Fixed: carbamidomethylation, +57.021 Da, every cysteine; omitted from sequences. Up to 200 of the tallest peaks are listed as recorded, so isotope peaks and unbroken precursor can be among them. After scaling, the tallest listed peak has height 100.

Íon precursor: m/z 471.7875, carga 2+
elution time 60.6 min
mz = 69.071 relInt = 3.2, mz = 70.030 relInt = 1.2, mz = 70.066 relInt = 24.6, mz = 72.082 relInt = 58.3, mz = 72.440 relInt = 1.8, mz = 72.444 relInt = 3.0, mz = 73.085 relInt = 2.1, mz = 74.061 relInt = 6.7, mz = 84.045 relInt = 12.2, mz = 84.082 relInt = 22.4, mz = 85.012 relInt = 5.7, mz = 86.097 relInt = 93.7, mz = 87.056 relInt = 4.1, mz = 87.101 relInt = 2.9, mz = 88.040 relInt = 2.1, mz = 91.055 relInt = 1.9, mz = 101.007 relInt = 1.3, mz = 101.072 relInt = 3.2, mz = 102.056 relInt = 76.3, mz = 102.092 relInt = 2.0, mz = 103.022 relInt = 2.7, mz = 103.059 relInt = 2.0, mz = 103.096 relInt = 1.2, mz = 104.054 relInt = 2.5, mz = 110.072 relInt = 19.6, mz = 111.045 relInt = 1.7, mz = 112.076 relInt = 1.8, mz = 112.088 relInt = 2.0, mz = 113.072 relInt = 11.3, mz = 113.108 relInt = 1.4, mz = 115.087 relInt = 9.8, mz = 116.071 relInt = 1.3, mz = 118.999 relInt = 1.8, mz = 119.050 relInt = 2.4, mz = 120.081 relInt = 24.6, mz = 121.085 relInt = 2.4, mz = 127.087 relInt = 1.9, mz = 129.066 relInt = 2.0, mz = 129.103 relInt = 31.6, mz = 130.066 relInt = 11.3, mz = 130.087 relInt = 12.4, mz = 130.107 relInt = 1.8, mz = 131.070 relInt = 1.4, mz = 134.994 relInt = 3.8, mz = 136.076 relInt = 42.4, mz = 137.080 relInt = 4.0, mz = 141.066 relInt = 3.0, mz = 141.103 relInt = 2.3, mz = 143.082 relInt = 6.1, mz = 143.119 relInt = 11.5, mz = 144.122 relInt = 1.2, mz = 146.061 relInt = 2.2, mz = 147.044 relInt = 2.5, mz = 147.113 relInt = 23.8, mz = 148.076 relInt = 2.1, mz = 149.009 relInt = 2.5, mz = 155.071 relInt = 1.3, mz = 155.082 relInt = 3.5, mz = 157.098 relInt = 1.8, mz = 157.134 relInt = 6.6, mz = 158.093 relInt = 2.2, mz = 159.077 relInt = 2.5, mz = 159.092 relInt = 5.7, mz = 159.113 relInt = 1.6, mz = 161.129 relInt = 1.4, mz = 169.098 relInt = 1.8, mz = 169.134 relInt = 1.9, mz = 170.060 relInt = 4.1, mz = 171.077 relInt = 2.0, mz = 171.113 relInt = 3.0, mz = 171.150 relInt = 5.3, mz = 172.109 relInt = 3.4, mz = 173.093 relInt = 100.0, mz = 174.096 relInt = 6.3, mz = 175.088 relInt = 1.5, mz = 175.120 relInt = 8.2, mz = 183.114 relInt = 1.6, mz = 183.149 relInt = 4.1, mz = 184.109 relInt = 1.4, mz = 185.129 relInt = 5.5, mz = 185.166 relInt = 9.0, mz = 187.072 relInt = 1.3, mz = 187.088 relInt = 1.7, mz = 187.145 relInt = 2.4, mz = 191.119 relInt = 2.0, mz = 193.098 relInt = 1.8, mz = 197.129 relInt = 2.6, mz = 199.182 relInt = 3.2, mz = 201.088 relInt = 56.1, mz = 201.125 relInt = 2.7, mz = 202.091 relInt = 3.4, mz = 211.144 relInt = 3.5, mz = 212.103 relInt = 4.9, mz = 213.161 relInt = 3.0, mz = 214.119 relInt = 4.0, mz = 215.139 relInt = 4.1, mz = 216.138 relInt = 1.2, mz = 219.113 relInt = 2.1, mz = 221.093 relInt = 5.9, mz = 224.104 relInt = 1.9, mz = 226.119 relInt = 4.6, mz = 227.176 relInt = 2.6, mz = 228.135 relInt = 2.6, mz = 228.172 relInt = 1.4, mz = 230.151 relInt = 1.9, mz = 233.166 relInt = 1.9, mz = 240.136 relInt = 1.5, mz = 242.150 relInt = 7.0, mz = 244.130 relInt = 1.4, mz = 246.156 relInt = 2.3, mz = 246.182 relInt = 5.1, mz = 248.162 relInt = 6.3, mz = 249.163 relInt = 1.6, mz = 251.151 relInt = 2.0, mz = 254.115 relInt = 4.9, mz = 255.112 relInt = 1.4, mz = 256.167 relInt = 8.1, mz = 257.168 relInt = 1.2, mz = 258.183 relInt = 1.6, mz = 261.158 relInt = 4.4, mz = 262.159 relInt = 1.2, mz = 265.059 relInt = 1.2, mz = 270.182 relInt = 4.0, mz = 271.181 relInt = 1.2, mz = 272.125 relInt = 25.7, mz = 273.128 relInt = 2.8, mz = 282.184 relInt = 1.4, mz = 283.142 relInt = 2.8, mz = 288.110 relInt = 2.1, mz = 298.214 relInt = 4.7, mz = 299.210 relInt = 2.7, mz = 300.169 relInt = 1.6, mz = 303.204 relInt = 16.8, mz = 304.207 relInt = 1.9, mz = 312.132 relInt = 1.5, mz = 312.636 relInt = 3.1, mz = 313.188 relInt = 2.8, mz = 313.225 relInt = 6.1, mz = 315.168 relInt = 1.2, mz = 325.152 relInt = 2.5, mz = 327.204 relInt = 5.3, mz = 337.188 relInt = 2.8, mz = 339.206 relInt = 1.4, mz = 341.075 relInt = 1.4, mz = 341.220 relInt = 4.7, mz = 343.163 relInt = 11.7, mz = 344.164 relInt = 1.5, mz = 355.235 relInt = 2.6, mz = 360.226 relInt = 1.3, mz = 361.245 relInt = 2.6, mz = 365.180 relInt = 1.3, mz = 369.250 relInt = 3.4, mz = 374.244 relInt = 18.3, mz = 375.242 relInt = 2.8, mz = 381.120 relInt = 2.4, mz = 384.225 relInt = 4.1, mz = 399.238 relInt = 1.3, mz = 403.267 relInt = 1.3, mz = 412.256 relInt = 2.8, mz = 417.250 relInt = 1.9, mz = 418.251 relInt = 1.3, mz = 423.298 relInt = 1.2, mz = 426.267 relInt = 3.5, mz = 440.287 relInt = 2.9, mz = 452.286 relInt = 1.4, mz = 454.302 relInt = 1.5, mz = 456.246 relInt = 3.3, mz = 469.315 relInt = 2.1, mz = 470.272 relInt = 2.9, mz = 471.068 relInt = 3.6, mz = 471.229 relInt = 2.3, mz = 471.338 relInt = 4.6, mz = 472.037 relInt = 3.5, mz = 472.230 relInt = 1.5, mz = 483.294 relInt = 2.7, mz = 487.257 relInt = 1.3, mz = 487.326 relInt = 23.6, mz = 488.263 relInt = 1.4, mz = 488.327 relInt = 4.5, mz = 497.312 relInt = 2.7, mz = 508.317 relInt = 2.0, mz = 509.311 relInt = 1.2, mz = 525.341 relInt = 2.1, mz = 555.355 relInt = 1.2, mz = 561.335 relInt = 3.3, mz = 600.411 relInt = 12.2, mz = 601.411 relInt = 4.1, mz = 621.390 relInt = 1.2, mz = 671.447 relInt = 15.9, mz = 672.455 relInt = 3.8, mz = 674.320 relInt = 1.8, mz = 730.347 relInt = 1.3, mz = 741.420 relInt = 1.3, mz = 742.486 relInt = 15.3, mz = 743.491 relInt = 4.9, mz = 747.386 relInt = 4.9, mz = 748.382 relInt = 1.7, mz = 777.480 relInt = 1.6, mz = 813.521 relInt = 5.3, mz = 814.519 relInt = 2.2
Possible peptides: not identified

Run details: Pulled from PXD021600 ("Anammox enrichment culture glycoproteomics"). Species in the dataset: Candidatus Kuenenia stuttgartensis and Candidatus Brocadia sapporoensis. Sample details: material: enrichment culture biomass. Digestion protease: trypsin. The mass spectrometer used was Q Exactive, with HCD as the fragmentation method.